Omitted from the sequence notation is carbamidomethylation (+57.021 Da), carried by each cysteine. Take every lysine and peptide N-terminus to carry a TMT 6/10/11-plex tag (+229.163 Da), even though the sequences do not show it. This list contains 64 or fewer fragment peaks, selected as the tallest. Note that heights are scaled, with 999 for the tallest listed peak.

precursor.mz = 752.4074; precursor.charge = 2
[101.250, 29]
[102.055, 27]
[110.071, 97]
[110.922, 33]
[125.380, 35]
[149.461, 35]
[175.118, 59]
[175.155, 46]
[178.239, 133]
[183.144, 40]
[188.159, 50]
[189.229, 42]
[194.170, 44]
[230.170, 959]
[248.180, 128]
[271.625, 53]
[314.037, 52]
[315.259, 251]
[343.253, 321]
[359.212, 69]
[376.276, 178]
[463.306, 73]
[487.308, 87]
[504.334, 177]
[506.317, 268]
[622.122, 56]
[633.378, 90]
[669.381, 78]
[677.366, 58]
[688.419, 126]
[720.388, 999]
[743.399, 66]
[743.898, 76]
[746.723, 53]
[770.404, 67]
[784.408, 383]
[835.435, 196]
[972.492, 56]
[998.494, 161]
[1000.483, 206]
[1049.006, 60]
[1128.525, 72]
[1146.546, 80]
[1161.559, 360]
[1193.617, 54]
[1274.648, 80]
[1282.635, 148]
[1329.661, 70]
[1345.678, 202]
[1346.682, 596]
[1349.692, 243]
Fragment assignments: 376.276 is y1 | 504.334 is y2 | 633.378 is y3 | 835.435 is y5 | 998.494 is y6 | 1161.559 is y7 | 343.253 is b1 | 506.317 is b2 | 669.381 is b3 | 784.408 is b4 | 1000.483 is b6 | 487.308 is y2-NH3 | 315.259 is a1 | 972.492 is a6 | 743.399 is precursor-H2O^2 | 743.898 is precursor-NH3^2 | 102.055 is Imm-E | 230.170 is tag ion
Peptide: LYYDSEQK
Confidence: 0.99
Modifications: only the fixed ones; Formula: C63[13C]8H108N12[15N]2O21; Calculated mass: 1502.8023 Da

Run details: The sample under study is from Felis catus. Sample details: material: kidney medulla. Peptides were produced with trypsin as the protease. Instrument = Orbitrap Fusion Lumos.